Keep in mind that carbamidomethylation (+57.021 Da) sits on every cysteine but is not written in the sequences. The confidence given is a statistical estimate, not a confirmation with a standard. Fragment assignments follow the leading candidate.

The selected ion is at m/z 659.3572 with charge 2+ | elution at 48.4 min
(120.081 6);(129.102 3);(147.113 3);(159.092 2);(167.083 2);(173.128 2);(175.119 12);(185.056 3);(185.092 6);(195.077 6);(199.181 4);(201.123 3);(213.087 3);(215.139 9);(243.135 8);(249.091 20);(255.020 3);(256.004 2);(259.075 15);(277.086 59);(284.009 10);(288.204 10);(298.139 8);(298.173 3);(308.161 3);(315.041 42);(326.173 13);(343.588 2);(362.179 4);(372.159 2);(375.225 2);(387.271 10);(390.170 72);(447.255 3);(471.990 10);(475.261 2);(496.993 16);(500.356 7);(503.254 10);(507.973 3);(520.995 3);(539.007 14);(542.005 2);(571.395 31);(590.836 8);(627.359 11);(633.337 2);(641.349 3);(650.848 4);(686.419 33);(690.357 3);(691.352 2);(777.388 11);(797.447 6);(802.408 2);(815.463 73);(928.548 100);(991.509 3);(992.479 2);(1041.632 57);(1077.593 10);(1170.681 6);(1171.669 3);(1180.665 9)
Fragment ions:
928.548,y8
815.463,y7
390.170,b3
277.086,b2
1041.632,y9
686.419,y6
571.395,y5
249.091,a2
259.075,b2-H2O
326.173,b3-CH4SO
175.119,y1
627.359,precursor-CH4SO++
288.204,y2
503.254,b4
387.271,y3
215.139,int. EL-CO
243.135,int. EL
500.356,y4
797.447,y7-H2O
1170.681,y10
362.179,a3
650.848,precursor-NH3++
213.087,b2-CH4SO
372.159,b3-H2O
475.261,a4
First choice: M[+15.9949]ELLEDALVLR (confidence 0.99)
Modifications: oxidation on M1
Chemical formula: C57H100N14O19S
Monoisotopic mass: 1316.7010 Da
Error: -0.9 ppm
Species: Homo sapiens
Observed mass: 1316.700 Da

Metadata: Source organism: Homo sapiens. The protein sample was treated with trypsin for digestion. Fragmentation: HCD.